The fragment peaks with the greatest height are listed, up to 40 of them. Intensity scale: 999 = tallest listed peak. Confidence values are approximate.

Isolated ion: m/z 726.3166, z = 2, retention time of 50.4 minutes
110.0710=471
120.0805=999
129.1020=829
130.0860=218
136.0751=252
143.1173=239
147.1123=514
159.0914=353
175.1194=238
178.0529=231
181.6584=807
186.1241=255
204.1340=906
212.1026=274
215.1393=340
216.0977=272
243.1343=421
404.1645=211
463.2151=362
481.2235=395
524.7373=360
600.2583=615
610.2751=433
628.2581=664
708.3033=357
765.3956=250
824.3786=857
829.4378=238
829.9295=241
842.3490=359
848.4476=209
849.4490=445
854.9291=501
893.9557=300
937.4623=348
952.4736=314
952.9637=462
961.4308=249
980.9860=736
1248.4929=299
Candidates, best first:
  C(pyrocam)LFSHVDFSGDGK	leaning
Measured neutral mass: 1450.619 Da
Assigned peaks: 110.0710 imm. H, 120.0805 imm. F, 129.1020 y1-H2O, 130.0860 y1-NH3, 147.1123 y1, 186.1241 y2-H2O, 204.1340 y2, 404.1645 b3, 463.2151 y5, 481.2235 y9(2+), 524.7373 y10(2+), 600.2583 a5, 610.2751 y6, 628.2581 b5, 824.3786 y8, 842.3490 b7, 961.4308 y9, 1248.4929 b11

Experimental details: The material is from Mus musculus. Sample conditions: material: keratinocytes; genotype: Cre-inducible TurboID-MAP3K1 transgenic. Digestion: trypsin. Spectra were recorded on Orbitrap Eclipse using HCD fragmentation.